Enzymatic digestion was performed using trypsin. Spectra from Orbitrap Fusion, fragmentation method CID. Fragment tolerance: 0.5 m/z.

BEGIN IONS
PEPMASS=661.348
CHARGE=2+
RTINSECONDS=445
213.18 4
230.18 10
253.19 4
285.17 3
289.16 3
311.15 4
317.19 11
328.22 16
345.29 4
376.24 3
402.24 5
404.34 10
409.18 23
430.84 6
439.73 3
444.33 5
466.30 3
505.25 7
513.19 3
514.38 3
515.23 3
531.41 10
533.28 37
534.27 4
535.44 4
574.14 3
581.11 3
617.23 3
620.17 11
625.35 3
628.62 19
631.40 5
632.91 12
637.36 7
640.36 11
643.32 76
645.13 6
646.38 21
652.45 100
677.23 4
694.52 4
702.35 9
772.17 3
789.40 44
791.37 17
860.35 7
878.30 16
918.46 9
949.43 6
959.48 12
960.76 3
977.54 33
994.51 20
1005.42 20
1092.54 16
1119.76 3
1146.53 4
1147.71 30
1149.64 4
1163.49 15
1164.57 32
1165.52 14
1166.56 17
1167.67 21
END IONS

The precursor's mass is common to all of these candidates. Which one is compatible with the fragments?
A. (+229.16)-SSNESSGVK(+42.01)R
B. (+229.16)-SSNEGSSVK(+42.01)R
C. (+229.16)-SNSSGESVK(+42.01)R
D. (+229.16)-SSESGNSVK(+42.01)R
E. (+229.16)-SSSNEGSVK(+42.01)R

D, namely (+229.16)-SSESGNSVK(+42.01)R.

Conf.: very high, 99%
Annotation: a1 289.16; b1 317.19; y2-17 328.22; y2 345.29; a2 376.24; b2 404.34; y3 444.33; a3 505.25; y4-17 514.38; b3-18 515.23; y4 531.41; b3 533.28; b3 M+1 534.27; b4 620.17; parent-18^2 652.45; b5 677.23; y6 702.35; y7 789.40; b6 791.37; b7-18 860.35; b7 878.30; y8 918.46; a8 949.43; b8-18 959.48; b8 977.54; y9 1005.42; b9 1147.71